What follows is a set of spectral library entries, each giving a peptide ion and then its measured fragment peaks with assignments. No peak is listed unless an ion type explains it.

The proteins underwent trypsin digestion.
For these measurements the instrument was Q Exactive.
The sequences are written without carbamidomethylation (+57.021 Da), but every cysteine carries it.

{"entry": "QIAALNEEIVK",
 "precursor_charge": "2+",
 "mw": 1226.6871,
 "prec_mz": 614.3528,
 "peaks": [[214.156, 100, "a2"], [296.161, 66, "b3-NH3"], [129.103, 55, "y1-H2O"], [147.113, 46, "y1"], [373.137, 41, "int(NEE)"], [731.395, 41, "y6"], [851.429, 41, "b8-H2O"], [486.219, 39, "int(LNEE)"], [986.552, 38, "y9"], [130.087, 34, "y1-NH3"], [844.477, 32, "y7"], [246.182, 27, "y2"], [224.140, 20, "b2-H2O"], [722.383, 18, "b7-H2O"], [366.215, 17, "b4-H2O"], [359.266, 15, "y3"], [915.517, 14, "y8"], [593.343, 14, "b6-H2O"], [242.151, 14, "b2"], [295.177, 14, "b3-H2O"], [101.071, 14, "a1"], [367.200, 12, "b4-NH3"], [357.178, 10, "int(LNE)"], [617.350, 10, "y5"], [964.506, 8, "b9-H2O"], [229.155, 8, "y2-NH3"]]}
Posterior probability: 0.99

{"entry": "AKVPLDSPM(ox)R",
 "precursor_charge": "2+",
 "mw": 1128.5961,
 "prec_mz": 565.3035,
 "peaks": [[767.405, 100, "y7-CH4SO"], [200.140, 37, "b2"], [831.406, 28, "y7"], [442.241, 21, "y4-CH4SO"], [299.208, 20, "b3"], [506.235, 16, "y4"], [281.197, 15, "b3-H2O"], [866.468, 13, "y8-CH4SO"], [416.208, 5, "y7^2"], [621.268, 5, "y5"], [734.344, 4, "y6"], [175.119, 3, "y1"], [326.172, 3, "int(PLD)"]]}
Posterior probability: 0.90

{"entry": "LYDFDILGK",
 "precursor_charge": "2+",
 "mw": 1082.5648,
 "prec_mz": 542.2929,
 "peaks": [[136.076, 100, "imm Y"], [120.081, 57, "imm F"], [249.161, 36, "a2"], [378.131, 36, "int(DFD)"], [129.103, 33, "y1-H2O"], [147.113, 30, "y1"], [130.087, 22, "y1-NH3"], [317.219, 22, "y3"], [204.135, 19, "y2"], [807.429, 16, "y7"], [491.218, 12, "int(DFDI)"], [263.103, 10, "int(DF)"], [235.109, 7, "int(DF-CO)"], [545.328, 6, "y5"], [376.188, 5, "int(FDI)"], [430.303, 4, "y4"]]}
Posterior probability: 0.99

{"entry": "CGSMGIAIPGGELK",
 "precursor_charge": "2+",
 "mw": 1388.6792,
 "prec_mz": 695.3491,
 "peaks": [[600.337, 100, "y6"], [305.092, 38, "b3"], [341.146, 33, "int(PGGE)"], [218.060, 18, "b2"], [287.082, 18, "b3-H2O"], [454.231, 16, "int(PGGEL)"], [784.459, 11, "y8"], [133.043, 10, "a1"], [713.422, 8, "y7"], [129.103, 8, "y1-H2O"], [242.150, 8, "int(GIA)"], [127.051, 8, "int(GS-H2O)"], [582.328, 7, "y6-H2O"], [954.568, 7, "y10"], [260.198, 7, "y2"], [147.113, 6, "y1"], [155.082, 6, "int(PG)"], [212.103, 5, "int(PGG)"], [503.284, 5, "y5"], [446.262, 4, "y4"], [244.093, 3, "int(GGE)"], [143.118, 3, "int(GI-CO)"], [104.054, 3, "imm M"], [130.087, 3, "y1-NH3"], [302.154, 3, "int(MGI)"], [171.113, 3, "int(GI)"], [897.542, 3, "y9"], [659.266, 3, "b7-H2O"], [145.061, 3, "int(GS)"], [475.143, 3, "b5-H2O"], [277.097, 2, "a3"], [493.155, 2, "b5"], [357.177, 2, "int(GGEL)"], [185.129, 2, "int(IA)"], [333.123, 2, "int(GSMG)"], [219.081, 2, "int(SM)"], [191.085, 2, "int(SM-CO)"], [418.122, 2, "b4-H2O"]]}
Posterior probability: 0.99

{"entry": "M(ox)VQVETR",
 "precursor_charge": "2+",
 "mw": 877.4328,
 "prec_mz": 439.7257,
 "peaks": [[219.117, 100, "a2"], [276.167, 88, "y2"], [632.338, 84, "y5"], [504.280, 44, "y4"], [615.313, 43, "y5-NH3"], [175.119, 38, "y1"], [405.211, 28, "y3"], [731.404, 22, "y6"], [183.113, 21, "b2-CH4SO"], [614.327, 18, "y5-H2O"], [101.072, 17, "imm Q"], [158.093, 16, "y1-NH3"], [200.140, 12, "int(VQ-CO)"], [102.056, 11, "imm E"], [387.201, 9, "y3-H2O"], [247.112, 9, "b2"], [311.172, 9, "b3-CH4SO"], [228.135, 8, "int(VQ)"], [375.170, 8, "b3"], [308.161, 7, "y5-NH3^2"], [112.087, 6, "imm R-NH3"], [211.108, 5, "int(VE-H2O)"], [201.124, 5, "int(VE-CO)"], [307.667, 5, "y5-H2O^2"], [388.185, 4, "y3-NH3"], [330.166, 4, "int(VET)"], [312.155, 4, "int(VET-H2O)"], [229.118, 4, "int(VE)"]]}
Posterior probability: 0.99